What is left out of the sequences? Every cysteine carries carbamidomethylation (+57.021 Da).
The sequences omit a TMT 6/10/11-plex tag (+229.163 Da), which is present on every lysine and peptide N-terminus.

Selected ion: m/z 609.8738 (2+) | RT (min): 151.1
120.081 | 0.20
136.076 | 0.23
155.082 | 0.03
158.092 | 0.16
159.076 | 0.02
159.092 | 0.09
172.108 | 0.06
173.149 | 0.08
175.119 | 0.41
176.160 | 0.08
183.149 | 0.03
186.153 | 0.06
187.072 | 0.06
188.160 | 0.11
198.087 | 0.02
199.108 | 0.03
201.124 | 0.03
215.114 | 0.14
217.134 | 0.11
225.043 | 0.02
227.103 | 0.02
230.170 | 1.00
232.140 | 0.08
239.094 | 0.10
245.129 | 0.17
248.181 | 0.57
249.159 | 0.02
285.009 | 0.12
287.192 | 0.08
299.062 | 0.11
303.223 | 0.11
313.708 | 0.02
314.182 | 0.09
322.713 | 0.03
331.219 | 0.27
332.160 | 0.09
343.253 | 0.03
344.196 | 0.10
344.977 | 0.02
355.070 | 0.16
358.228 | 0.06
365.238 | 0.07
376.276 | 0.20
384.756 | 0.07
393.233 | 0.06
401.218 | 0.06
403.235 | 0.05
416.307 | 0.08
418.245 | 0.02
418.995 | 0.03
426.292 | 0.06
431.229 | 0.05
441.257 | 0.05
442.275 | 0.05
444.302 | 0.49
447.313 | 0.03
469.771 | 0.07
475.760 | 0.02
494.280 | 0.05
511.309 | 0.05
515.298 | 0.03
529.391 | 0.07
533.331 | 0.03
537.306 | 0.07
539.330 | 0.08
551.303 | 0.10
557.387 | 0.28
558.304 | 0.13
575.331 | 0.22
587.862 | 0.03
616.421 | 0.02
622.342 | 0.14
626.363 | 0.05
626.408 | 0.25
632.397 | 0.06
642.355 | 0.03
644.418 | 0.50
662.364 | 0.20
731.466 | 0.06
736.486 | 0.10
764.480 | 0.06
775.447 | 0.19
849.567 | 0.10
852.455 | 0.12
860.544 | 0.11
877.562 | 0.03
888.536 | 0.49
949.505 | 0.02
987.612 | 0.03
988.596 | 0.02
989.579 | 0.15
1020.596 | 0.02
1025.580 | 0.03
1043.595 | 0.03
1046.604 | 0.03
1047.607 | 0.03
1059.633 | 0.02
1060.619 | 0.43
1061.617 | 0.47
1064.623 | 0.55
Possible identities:
1. TLISPFVGR (firm)
Elemental formula: C54[13C]4H96N13[15N]O14
Precursor error: -0.4 ppm
Intensity explained: 48%
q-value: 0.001
Taxon: Homo sapiens
Measured neutral mass: 1217.733 Da
Peptide ends: one end was not made by the enzyme
Residues whose order the peaks leave open: P5-F6
Fragment matches: 175.119: y1 | 232.140: y2 | 575.331: y5 | 662.364: y6 | 775.447: y7 | 331.219: b1 | 444.302: b2 | 557.387: b3 | 644.418: b4 | 888.536: b6 | 987.612: b7 | 158.092: y1-17 | 215.114: y2-17 | 314.182: y3-17 | 558.304: y5-17 | 426.292: b2-18 | 626.408: b4-18 | 303.223: a1 | 416.307: a2 | 529.391: a3 | 616.421: a4 | 860.544: a6 | 332.160: internal-SPF | 344.196: internal-PFV | 401.218: internal-PFVG | 431.229: internal-SPFV | 120.081: Imm-F | 230.170: intact tag

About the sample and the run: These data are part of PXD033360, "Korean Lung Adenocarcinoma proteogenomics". Sample organism: Homo sapiens. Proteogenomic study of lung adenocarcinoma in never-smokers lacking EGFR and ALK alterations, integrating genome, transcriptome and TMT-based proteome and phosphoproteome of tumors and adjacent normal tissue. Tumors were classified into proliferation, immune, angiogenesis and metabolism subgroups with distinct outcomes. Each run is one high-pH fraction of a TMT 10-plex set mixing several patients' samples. Sample details: material: lung tissue; clinical group: never-smoker lung adenocarcinoma without EGFR or ALK alteration; extract: tryptic peptides, high-pH reversed-phase fraction, global proteome; fraction: 2. The proteins underwent trypsin digestion. The instrument was Q Exactive, and the fragmentation method was HCD.